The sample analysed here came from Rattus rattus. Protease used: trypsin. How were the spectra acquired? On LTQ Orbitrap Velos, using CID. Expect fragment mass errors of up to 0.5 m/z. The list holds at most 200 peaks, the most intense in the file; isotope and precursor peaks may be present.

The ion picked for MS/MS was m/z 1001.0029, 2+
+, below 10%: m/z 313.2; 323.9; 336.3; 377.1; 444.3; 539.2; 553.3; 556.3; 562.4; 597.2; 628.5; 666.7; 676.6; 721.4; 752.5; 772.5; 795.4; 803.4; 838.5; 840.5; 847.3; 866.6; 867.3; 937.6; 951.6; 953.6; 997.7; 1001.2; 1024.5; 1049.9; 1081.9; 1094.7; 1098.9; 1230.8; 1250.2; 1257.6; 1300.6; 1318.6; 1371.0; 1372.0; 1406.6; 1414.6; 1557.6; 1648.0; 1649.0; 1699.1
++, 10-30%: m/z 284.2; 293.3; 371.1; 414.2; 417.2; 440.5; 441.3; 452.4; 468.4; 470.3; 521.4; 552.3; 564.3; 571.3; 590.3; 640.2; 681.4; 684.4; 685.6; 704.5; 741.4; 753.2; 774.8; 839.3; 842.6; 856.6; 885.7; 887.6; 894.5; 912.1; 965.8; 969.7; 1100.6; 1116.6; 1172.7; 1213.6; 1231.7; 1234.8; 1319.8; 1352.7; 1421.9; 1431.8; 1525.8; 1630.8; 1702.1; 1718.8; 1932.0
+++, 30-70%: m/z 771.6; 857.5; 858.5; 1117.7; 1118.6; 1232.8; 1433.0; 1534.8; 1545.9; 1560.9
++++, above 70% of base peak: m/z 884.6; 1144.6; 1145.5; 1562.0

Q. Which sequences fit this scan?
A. {"(itraq8)-YSESLLFSSLESATY": 0.99}

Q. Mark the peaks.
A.
336.3 y3-H2O
440.5 a1
441.3 y4
468.4 b1
552.3 y5-H2O
684.4 b3
752.5 y7-H2O
771.6 b4
772.5 b4 iso1
856.6 a5
857.5 y8
866.6 b5-H2O
884.6 b5
885.7 b5 iso1
969.7 a6
997.7 b6
1117.7 y10
1118.6 y10 iso1
1144.6 b7
1230.8 y11
1231.7 b8
1431.8 b10
1560.9 b11
1648.0 b12
1649.0 b12 iso1

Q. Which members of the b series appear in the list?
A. b1, b3, b4, b5, b6, b7, b8, b10, b11 and b12.